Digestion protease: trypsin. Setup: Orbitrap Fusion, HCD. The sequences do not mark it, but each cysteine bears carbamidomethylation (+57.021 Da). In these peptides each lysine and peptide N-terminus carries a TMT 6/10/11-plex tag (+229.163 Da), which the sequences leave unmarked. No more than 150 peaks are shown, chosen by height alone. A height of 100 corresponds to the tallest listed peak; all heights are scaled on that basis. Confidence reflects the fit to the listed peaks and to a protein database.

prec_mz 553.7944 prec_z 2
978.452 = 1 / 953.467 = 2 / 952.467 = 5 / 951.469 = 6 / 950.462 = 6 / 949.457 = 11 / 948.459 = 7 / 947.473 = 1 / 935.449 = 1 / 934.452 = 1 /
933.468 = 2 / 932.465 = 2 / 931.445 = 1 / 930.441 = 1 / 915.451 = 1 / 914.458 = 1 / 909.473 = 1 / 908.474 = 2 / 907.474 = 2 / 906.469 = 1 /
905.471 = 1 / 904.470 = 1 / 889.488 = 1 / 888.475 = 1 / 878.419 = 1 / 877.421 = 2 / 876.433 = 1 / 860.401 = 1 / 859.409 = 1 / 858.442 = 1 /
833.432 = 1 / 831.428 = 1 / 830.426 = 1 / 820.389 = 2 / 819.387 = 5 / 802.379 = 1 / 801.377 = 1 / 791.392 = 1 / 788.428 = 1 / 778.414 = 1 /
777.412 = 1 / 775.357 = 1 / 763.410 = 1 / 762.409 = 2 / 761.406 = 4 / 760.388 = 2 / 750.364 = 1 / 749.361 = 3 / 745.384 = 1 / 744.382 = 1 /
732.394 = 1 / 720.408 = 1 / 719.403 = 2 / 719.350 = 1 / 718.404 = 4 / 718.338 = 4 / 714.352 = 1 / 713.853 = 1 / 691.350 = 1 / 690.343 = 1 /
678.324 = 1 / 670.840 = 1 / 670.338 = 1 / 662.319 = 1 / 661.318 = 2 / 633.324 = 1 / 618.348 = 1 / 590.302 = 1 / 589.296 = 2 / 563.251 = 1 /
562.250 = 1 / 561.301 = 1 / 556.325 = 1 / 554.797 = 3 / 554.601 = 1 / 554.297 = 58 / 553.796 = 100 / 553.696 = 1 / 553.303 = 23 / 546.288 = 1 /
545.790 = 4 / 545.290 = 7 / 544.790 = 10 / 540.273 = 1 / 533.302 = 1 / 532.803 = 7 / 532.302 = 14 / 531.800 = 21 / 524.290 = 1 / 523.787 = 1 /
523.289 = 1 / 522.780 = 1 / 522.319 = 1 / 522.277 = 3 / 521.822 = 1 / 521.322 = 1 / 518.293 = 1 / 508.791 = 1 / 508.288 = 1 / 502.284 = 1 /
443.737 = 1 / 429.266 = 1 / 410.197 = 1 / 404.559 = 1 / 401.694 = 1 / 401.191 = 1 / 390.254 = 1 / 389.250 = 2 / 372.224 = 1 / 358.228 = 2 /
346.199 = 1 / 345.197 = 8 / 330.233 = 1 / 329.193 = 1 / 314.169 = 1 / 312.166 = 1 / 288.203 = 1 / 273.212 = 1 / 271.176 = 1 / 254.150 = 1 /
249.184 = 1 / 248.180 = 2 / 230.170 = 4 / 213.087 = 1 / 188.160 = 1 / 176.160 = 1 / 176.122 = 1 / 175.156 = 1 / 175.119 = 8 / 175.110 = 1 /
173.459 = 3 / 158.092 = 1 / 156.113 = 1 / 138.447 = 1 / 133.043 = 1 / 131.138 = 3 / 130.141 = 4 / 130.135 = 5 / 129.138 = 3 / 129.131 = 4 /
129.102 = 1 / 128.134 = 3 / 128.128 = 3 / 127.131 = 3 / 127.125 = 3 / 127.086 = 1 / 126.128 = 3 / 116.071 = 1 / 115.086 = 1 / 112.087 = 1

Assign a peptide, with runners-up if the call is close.
  QACETLR, probability 99%

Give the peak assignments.
112.087 imm. R-NH3, 126.128 tag reporter, 127.125 tag reporter, 127.131 tag reporter, 128.128 tag reporter, 128.134 tag reporter, 129.131 tag reporter, 129.138 tag reporter, 130.135 tag reporter, 130.141 tag reporter, 131.138 tag reporter, 133.043 imm. C(cam), 158.092 y(1)-NH3, 175.119 y(1), 176.122 y(1) iso1, 230.170 intact tag, 271.176 y(2)-NH3, 288.203 y(2), 330.233 a(1), 358.228 b(1), 372.224 y(3)-NH3, 389.250 y(3), 390.254 y(3) iso1, 429.266 b(2), 518.293 y(4), 544.790 precursor-H2O++, 545.290 precursor-H2O++ iso1, 545.790 precursor-H2O++ iso2, 546.288 precursor-H2O++ iso3, 553.796 precursor++, 554.297 precursor++ iso1, 554.797 precursor++ iso2, 561.301 a(3), 589.296 b(3), 590.302 b(3) iso1, 678.324 y(5), 690.343 a(4), 691.350 a(4) iso1, 718.338 b(4), 749.361 y(6), 750.364 y(6) iso1, 791.392 a(5), 801.377 b(5)-H2O, 802.379 b(5)-H2O iso1, 819.387 b(5), 820.389 b(5) iso1, 904.470 a(6), 914.458 b(6)-H2O, 932.465 b(6), 933.468 b(6) iso1

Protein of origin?
Peroxisomal targeting signal 1 receptor (PEX5, P50542), residues 421 to 427.

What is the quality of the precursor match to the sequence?
With a calculated m/z of 553.7949, the error comes to -0.9 ppm.